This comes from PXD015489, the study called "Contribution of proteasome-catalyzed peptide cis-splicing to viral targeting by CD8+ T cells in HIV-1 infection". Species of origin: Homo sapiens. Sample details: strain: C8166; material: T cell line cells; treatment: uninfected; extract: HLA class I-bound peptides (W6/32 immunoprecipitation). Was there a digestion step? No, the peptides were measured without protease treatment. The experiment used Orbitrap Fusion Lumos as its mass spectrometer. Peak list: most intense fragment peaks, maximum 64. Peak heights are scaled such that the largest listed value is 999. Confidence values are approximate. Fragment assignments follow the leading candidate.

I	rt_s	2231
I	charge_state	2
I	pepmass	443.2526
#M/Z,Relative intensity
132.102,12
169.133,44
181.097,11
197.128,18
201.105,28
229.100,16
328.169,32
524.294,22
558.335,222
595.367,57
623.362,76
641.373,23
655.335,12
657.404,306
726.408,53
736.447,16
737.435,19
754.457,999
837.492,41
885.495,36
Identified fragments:
132.102 → y(1) +L
558.335 → y(5)
657.404 → y(6) +V
754.457 → y(7) +P
229.100 → b(2) +MP
328.169 → b(3) +V
655.335 → b(6) +GRN
737.435 → y(7)-NH3
201.105 → a(2)
885.495 → precursor
169.133 → int(PV-CO)
197.128 → int(PV)
524.294 → int(PVGRN)
623.362 → int(PVGRNV)
ID: MPVGRNVL - secure
PTMs: none
Molecular formula: C38H68N12O10S
Theoretical neutral mass: 884.4902 Da
Mass error: +0.5 ppm
Bonds covered: 5 of 7
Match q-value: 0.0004
Observed mass: 884.491 Da
Order not fixed by the main ion series: G4-N6